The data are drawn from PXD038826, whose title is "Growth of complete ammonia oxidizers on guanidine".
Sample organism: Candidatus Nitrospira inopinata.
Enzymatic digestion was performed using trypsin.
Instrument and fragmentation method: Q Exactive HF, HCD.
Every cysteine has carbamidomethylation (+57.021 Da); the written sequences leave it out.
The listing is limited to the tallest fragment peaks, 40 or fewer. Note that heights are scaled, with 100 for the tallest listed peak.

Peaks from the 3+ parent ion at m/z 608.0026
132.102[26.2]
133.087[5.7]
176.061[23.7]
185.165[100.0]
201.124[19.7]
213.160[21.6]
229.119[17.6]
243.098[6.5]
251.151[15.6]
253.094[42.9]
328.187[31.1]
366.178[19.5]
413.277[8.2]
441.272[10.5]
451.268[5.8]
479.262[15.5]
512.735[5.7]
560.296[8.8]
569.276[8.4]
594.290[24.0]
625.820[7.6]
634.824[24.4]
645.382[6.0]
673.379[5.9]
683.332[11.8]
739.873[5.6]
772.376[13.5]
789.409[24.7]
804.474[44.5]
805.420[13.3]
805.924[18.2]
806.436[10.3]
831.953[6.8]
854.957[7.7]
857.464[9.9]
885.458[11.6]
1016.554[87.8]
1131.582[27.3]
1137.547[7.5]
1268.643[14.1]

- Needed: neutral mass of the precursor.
  Evaluating 3 × (m/z − 1.00728) gives 1820.986 Da.

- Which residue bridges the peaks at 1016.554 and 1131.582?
  The gap amounts to 115.028; the matching residue is aspartate (D) at residue mass 115.027.

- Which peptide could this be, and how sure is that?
  1) LVDILHDPDQRFAGLL | 99%

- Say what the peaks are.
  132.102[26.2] y1
133.087[5.7] unassigned
176.061[23.7] unassigned
185.165[100.0] a2
201.124[19.7] int. DI-CO
213.160[21.6] b2
229.119[17.6] int. DI
243.098[6.5] unassigned
251.151[15.6] int. LH
253.094[42.9] int. HD
328.187[31.1] b3
366.178[19.5] int. LHD
413.277[8.2] a4
441.272[10.5] b4
451.268[5.8] unassigned
479.262[15.5] int. DILH
512.735[5.7] unassigned
560.296[8.8] unassigned
569.276[8.4] unassigned
594.290[24.0] unassigned
625.820[7.6] y11-H2O²⁺
634.824[24.4] y11²⁺
645.382[6.0] unassigned
673.379[5.9] unassigned
683.332[11.8] unassigned
739.873[5.6] unassigned
772.376[13.5] unassigned
789.409[24.7] b14²⁺
804.474[44.5] y7
805.420[13.3] y14²⁺
805.924[18.2] y14²⁺ iso1
806.436[10.3] b7
831.953[6.8] unassigned
854.957[7.7] y15²⁺
857.464[9.9] unassigned
885.458[11.6] unassigned
1016.554[87.8] y9
1131.582[27.3] y10
1137.547[7.5] unassigned
1268.643[14.1] y11

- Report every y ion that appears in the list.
  y1, y7, y9, y10, y11, y14 and y15.

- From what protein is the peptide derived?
  Ammonia monooxygenase, subunit B (amoB, A0A0S4KWM9), residues 377 to 392.